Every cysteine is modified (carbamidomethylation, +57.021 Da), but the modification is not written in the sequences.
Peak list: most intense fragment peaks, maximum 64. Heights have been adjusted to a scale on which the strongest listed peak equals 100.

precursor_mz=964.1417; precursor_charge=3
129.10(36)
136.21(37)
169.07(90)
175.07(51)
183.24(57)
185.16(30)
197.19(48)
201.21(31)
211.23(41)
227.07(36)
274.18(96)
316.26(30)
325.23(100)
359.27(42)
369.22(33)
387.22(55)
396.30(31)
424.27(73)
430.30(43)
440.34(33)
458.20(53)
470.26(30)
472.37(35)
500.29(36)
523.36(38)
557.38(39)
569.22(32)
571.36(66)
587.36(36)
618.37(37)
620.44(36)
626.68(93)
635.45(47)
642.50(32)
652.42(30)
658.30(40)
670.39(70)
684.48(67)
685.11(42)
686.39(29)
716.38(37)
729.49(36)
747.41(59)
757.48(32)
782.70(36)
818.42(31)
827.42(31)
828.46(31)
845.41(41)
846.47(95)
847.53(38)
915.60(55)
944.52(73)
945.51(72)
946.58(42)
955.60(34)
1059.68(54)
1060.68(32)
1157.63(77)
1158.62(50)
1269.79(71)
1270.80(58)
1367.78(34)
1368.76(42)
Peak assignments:
* 175.07 = y1
* 185.16 = b4-H2O(2+)
* 201.21 = b2
* 274.18 = y2
* 316.26 = b3
* 387.22 = b4
* 430.30 = y4-H3PO4
* 500.29 = b5
* 571.36 = b6
* 618.37 = y6-H3PO4
* 670.39 = b7
* 716.38 = y6
* 747.41 = y7-H3PO4
* 782.70 = y14(2+)
* 845.41 = y7
* 846.47 = y8-H3PO4
* 847.53 = y8-H3PO4 iso1
* 944.52 = y8
* 1059.68 = y10-H3PO4
* 1060.68 = y10-H3PO4 iso1
* 1157.63 = y10 or b11
* 1269.79 = y12-H3PO4
* 1367.78 = y12
Sequence: LSDALAVEDDQVAPVPLNVVETSSS[Phospho]VR
How sure: about even
Runners-up: LSDALAVEDDQVAPVPLNVVETSS[Phospho]SVR, less likely; LSDALAVEDDQVAPVPLNVVETS[Phospho]SSVR, less likely
Same sequence; the site is what is uncertain.
From protein: Kinectin (KTN1, Q86UP2)
Species: Homo sapiens
Observed mass: 2889.403 Da

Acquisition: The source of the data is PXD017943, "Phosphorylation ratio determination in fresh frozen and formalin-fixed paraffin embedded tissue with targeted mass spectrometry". Sample: Homo sapiens. Recorded for this sample: material: formalin-fixed paraffin-embedded brain tissue; clinical group: glioblastoma multiforme. Note that the instrument was Orbitrap Fusion Lumos. MS2 resolution: low (0.5 m/z tolerance).